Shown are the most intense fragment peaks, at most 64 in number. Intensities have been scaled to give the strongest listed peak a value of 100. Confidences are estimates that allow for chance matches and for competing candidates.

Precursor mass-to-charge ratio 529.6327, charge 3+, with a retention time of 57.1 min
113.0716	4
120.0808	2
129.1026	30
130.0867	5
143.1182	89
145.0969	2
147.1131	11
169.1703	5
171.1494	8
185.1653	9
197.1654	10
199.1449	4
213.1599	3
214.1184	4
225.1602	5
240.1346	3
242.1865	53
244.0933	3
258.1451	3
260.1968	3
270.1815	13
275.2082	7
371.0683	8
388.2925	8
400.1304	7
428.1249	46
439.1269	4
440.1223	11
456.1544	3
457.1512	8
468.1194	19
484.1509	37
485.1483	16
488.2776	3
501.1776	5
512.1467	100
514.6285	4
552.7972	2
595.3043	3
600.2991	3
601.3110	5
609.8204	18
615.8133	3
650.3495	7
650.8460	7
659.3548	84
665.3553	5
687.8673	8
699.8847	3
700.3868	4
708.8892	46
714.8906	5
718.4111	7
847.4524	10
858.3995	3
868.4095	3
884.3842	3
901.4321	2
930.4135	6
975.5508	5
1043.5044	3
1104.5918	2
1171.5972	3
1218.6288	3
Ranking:
  (+57.02)-IVVNEKESQDLKK 80%
Precursor neutral mass: 1585.876 Da
Peak identities: y1-H2O at 129.10, y1-NH3 at 130.09, a1 at 143.12, y1 at 147.11, internal VV-CO at 171.15, internal VV at 199.14, internal VN at 214.12, internal EK-H2O at 240.13, a2 at 242.19, internal NE at 244.09, internal EK at 258.15, b2 at 270.18, y2 at 275.21, y3 at 388.29, y8^2 at 488.28, y9^2 at 552.80, b5-NH3 at 595.30, b10^2 at 600.30, y10-NH3^2 at 601.31, y10^2 at 609.82, y11-H2O^2 at 650.35, y11-NH3^2 at 650.85, y11^2 at 659.35, y12-H2O^2 at 699.88, y12-H2O^2 13C at 700.39, y12^2 at 708.89, y6 at 718.41, y7 at 847.45, y8 at 975.55, y9 at 1104.59, y10 at 1218.63

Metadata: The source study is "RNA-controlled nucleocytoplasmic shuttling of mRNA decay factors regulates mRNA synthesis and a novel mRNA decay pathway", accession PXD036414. The biological source of the sample is Saccharomyces cerevisiae. Proteins were cut into peptides with trypsin. Measured on Q Exactive (HCD).